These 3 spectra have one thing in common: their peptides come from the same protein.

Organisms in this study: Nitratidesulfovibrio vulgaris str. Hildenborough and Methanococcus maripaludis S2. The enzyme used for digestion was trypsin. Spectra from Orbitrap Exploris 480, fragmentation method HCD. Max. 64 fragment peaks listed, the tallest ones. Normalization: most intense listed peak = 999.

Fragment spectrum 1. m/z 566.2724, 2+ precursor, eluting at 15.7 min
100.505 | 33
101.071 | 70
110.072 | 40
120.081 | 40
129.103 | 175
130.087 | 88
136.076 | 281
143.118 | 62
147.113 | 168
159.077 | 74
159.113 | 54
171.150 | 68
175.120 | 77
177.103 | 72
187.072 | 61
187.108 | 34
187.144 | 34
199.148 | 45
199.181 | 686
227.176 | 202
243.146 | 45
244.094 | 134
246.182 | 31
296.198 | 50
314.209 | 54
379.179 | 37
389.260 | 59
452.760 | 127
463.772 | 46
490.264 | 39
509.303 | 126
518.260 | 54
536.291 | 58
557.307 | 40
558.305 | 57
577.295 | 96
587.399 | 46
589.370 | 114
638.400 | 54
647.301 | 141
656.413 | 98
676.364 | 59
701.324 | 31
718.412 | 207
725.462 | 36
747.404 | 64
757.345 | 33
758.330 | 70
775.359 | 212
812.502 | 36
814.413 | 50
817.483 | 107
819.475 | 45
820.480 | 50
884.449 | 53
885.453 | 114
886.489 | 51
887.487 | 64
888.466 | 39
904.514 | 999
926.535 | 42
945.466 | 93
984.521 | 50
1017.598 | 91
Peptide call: DAGLQEEVDR
Confidence: 99%
Fragment annotation: 175.120 y1; 518.260 y4; 647.301 y5; 775.359 y6; 945.466 y8; 187.072 b2; 244.094 b3; 757.345 y6-H2O; 758.330 y6-NH3; 379.179 y6-H2O²⁺; 159.077 a2; 101.071 imm Q
Further peaks fit a co-eluting peptide: IISVESINKK, charge 2, m/z 565.84; its peaks: 147.113 y1; 227.176 b2; 314.209 b3; 589.370 y5; 718.412 y6; 817.483 y7; 904.514 y8; 1017.598 y9

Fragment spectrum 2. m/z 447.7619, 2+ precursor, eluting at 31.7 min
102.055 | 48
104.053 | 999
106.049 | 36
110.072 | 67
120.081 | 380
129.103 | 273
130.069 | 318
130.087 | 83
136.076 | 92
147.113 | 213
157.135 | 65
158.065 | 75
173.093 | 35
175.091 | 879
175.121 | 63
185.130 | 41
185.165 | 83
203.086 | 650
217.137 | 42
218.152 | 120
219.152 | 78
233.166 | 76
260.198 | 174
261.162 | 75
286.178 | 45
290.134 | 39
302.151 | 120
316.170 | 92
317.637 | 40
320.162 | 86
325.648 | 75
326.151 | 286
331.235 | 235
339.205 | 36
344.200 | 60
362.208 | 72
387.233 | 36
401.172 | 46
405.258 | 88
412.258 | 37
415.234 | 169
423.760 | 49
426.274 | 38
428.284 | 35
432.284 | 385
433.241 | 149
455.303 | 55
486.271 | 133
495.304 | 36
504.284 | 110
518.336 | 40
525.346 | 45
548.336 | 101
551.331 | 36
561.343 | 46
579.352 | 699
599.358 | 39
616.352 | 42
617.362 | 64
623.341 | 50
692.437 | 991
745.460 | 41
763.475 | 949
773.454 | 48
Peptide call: MALFTALK
Confidence: 99%
Fragment annotation: 147.113 y1; 260.198 y2; 331.235 y3; 432.284 y4; 579.352 y5; 692.437 y6; 763.475 y7; 203.086 b2; 316.170 b3; 129.103 y1-H2O; 130.087 y1-NH3; 561.343 y5-H2O; 745.460 y7-H2O; 175.091 a2; 157.135 internal-AL-CO; 173.093 internal-TA; 185.130 internal-AL; 233.166 internal-LF-CO; 261.162 internal-LF; 286.178 internal-TAL; 302.151 internal-FTA-H2O; 320.162 internal-FTA; 344.200 internal-LFT-H2O; 362.208 internal-LFT; 104.053 imm M; 120.081 imm F

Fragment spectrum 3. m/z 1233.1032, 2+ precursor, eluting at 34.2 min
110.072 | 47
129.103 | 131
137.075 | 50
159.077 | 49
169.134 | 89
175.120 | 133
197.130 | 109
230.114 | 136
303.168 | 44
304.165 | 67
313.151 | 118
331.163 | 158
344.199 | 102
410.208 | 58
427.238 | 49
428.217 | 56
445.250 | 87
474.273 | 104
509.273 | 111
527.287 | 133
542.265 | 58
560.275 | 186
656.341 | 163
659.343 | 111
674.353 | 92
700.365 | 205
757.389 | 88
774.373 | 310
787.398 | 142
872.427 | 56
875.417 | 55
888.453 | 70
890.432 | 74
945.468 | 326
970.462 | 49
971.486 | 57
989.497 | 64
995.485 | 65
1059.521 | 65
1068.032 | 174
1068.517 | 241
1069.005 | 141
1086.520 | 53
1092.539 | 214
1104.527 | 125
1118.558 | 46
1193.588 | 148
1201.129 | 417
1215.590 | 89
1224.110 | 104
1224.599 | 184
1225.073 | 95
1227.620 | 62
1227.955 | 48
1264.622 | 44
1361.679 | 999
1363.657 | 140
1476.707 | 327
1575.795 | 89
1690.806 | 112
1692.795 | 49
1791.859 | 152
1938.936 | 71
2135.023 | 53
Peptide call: TGATPVFTDVDPATFGTSPEAVER
Confidence: 99%
Fragment annotation: 175.120 y1; 304.165 y2; 474.273 y4; 700.365 y6; 787.398 y7; 888.453 y8; 945.468 y9; 1092.539 y10; 1193.588 y11; 1264.622 y12; 1361.679 y13; 1476.707 y14; 1575.795 y15; 1690.806 y16; 1791.859 y17; 1938.936 y18; 2135.023 y20; 1068.032 y20²⁺; 1118.558 y21²⁺; 159.077 b2; 230.114 b3; 331.163 b4; 428.217 b5; 527.287 b6; 674.353 b7; 890.432 b9; 989.497 b10; 1104.527 b11; 1059.521 y20-NH3²⁺; 313.151 b4-H2O; 410.208 b5-H2O; 509.273 b6-H2O; 656.341 b7-H2O; 757.389 b8-H2O; 872.427 b9-H2O; 971.486 b10-H2O; 1086.520 b11-H2O; 303.168 a4; 1224.110 prec-H2O²⁺; 1224.599 prec-NH3²⁺; 169.134 internal-PV-CO; 197.130 internal-PV; 344.199 internal-PVF; 445.250 internal-TPVF; 560.275 internal-PVFTD; 659.343 internal-PVFTDV

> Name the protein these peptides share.
Aminotransferase, DegT/DnrJ/EryC1/StrS family (DVU_0336, Q72F78, Nitratidesulfovibrio vulgaris).

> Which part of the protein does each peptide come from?
MALFTALK (81-88), TGATPVFTDVDPATFGTSPEAVER (115-138), DAGLQEEVDR (219-228).

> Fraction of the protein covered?
42 out of 446 residues (9%).